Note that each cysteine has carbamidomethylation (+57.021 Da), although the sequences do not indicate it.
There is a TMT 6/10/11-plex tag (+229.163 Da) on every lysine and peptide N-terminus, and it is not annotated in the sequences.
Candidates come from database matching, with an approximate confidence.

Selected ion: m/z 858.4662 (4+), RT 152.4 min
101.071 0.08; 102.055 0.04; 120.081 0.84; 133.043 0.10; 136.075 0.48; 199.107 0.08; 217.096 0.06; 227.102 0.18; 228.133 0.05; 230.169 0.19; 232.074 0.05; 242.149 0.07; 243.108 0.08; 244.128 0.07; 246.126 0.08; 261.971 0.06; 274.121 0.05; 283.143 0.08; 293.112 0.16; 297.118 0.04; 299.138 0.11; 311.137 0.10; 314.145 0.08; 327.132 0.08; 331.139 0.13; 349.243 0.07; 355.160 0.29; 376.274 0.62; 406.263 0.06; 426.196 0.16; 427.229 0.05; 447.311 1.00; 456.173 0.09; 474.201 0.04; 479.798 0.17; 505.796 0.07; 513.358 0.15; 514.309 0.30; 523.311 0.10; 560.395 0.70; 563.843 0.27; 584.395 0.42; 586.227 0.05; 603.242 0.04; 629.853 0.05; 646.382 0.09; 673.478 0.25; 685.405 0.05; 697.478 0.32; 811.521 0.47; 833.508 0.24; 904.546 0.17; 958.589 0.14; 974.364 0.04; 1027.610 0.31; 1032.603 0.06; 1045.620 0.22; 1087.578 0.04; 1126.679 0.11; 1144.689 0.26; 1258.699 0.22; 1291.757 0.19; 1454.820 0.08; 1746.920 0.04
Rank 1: LGLALNFSVFYYEIQNAPEQACLLAK - near certain, 99%
PTMs: only the fixed ones
Elemental formula: C154[13C]8H250N34[15N]2O43S
Calculated monoisotopic mass: 3429.8412 Da
Bonds covered: 18 of 25
Taxon: Mus musculus
Precursor neutral mass: 3429.836 Da
Order taken from the database: L1-L3, Y12-E13, I14-A17, P18-E19
Peak annotations:
- 376.274: y1
- 447.311: y2
- 560.395: y3
- 673.478: y4
- 833.508: y5
- 904.546: y6
- 1032.603: y7
- 1258.699: y9
- 629.853: y9++
- 513.358: b3
- 584.395: b4
- 697.478: b5
- 811.521: b6
- 958.589: b7
- 1045.620: b8
- 1144.689: b9
- 1291.757: b10
- 1454.820: b11
- 1746.920: b13
- 1027.610: b8-H2O
- 1126.679: b9-H2O
- 199.107: int(PE-CO)
- 227.102: int(PE)
- 228.133: int(LN)
- 232.074: int(AC)
- 242.149: int(IQ)
- 243.108: int(QN)
- 246.126: int(CL-CO)
- 274.121: int(CL)
- 283.143: int(FY-CO)
- 293.112: int(YE)
- 299.138: int(YY-CO)
- 311.137: int(FY)
- 314.145: int(QNA)
- 327.132: int(YY)
- 355.160: int(PEQ)
- 426.196: int(APEQ)
- 427.229: int(IQNA)
- 456.173: int(YYE)
- 474.201: int(FYY)
- 586.227: int(PEQAC)
- 603.242: int(FYYE)
- 101.071: imm. Q
- 102.055: imm. E
- 120.081: imm. F
- 133.043: imm. C(cam)
- 136.075: imm. Y
- 230.169: cleaved tag

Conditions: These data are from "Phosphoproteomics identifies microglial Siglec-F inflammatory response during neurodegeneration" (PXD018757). The material is from Mus musculus. Sample conditions: method: TMT labelled, phosphopeptide enrichment, LC-MS/MS; extract: phosphotyrosine enrichment. Digest: trypsin. Fragmentation used: HCD.